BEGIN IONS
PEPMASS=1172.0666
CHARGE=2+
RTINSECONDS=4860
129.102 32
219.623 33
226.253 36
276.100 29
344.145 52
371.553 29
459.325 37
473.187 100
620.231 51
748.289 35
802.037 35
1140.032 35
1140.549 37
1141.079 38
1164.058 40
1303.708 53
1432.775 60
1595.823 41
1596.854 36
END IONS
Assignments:
129.10	y1-H2O
276.10	internal M(ox)Q
344.15	b3
459.33	y4
473.19	b4
620.23	b5
748.29	b6
1303.71	y11
1432.78	y12
1595.82	y13
Best hit: (fo)-SDLEM(ox)QYETLQEELMALKK 35%; else anything else 65%

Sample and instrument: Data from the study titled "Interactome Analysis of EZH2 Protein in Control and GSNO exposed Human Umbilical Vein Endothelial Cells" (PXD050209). The sample was taken from Homo sapiens. Conditions of this sample: strain: HUVEC; material: endothelial cell lysate; extract: EZH2 immunoprecipitate; treatment: GSNO; dose: 100 µM. The protease used was trypsin. For these measurements the instrument was Orbitrap Exploris 240 and fragmentation was done by HCD.